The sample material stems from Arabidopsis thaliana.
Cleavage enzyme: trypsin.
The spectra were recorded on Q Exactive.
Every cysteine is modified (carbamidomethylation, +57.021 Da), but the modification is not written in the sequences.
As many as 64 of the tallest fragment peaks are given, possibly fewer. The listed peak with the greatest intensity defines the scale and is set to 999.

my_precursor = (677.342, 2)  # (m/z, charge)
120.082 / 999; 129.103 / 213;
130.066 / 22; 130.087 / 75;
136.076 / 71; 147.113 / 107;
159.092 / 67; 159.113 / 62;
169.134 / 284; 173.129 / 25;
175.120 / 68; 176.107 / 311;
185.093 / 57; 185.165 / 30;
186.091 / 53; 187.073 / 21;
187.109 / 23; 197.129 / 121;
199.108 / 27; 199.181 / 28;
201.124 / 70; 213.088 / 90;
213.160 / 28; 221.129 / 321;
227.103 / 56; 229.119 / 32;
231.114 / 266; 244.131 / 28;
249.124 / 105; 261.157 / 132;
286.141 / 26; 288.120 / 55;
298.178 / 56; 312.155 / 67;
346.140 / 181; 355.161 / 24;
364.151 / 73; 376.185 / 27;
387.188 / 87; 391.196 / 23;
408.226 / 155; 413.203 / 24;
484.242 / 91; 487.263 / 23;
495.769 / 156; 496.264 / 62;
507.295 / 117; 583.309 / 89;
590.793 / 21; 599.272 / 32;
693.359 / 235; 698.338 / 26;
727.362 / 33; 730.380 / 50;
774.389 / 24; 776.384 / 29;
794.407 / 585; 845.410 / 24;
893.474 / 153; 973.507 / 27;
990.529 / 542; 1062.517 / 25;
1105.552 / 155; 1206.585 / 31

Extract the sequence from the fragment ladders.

The precursor's neutral mass is 1352.669 Da, given m/z 677.342 and charge 2+.

With water plus a proton (19.018) as the starting point, the y ladder from the C-terminus reads:
y1 147.113: +128.095 = K
y2 261.157: +114.044 = N
y3 408.226: +147.069 = F
y4 507.295: +99.069 = V
y(n) 693.359: +186.064 = possibly W, or A + D, or E + G (order not shown)
y(n) 794.407: +101.048 = T
y(n) 893.474: +99.067 = V
y(n) 990.529: +97.055 = P
y(n) 1105.552: +115.023 = D
Mass difference, last y ion to MH+: 248.12 = possibly F + T (order not shown)

b ions in order from the N-terminus, measured from a proton (1.007):
b2 249.124: +248.117 = possibly F + T (order not shown)
b3 364.151: +115.027 = D

That gives (248.117 Da)DPVT(186.064 Da)VFNK; these steps do not settle the rest.

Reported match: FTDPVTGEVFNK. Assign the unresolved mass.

248.117 Da is FT, whose residues add up to 248.116.
186.064 Da is GE, whose residues add up to 186.064.
Peptide mass: 1352.661 Da (calculated).

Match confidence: 99%
Annotation: y1 147.11, y2 261.16, y3 408.23, y4 507.30, y6 693.36, y7 794.41, y8 893.47, y9 990.53, y9²⁺ 495.77, y10 1105.55, b2 249.12, b3 364.15, y1-H2O 129.10, y1-NH3 130.09, y2-NH3 244.13, y3-NH3 391.20, y9-NH3 973.51, b2-H2O 231.11, b3-H2O 346.14, a2 221.13, internal PV-CO 169.13, internal VT-CO 173.13, internal DP-CO 185.09, internal GE 187.07, internal PV 197.13, internal VT 201.12, internal DP 213.09, internal EV 229.12, internal GEV 286.14, internal TGE 288.12, internal PVT 298.18, internal DPV 312.16, internal EVF 376.19, internal VTGE 387.19, internal TDPV 413.20, internal PVTGE 484.24, internal PVTGEV 583.31, imm F 120.08